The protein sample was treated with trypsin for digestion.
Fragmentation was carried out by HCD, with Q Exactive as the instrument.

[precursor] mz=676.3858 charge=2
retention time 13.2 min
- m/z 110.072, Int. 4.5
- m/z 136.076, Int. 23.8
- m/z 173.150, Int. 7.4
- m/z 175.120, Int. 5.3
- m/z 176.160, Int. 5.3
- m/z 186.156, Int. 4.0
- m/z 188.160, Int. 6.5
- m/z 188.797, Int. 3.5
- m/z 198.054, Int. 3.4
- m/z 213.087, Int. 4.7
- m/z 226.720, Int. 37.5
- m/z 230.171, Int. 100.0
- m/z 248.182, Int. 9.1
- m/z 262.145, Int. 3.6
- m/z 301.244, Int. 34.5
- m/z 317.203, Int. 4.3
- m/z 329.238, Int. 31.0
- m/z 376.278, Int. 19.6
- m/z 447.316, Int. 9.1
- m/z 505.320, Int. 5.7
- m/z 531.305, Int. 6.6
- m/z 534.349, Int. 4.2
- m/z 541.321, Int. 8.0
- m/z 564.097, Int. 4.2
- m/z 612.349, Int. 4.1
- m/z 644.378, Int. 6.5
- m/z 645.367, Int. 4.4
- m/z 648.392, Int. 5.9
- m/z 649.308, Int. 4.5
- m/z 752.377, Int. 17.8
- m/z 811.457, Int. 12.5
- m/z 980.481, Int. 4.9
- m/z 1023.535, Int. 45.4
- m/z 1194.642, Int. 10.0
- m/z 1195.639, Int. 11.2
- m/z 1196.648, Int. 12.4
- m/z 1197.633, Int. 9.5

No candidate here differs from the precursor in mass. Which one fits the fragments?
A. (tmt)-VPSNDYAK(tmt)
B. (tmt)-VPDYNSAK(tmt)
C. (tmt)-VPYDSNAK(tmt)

The answer is (tmt)-VPDYNSAK(tmt), option B. The number of matched b and y ions is 4 for A, 8 for B and 5 for C.

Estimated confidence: 0.90
Explained peaks: intact tag 230.171, y7 1023.535, a1 301.244, b1 329.238, immonium Y 136.076, y1 376.278, y5 811.457, y2 447.316, b3 541.321, y4 648.392, y3 534.349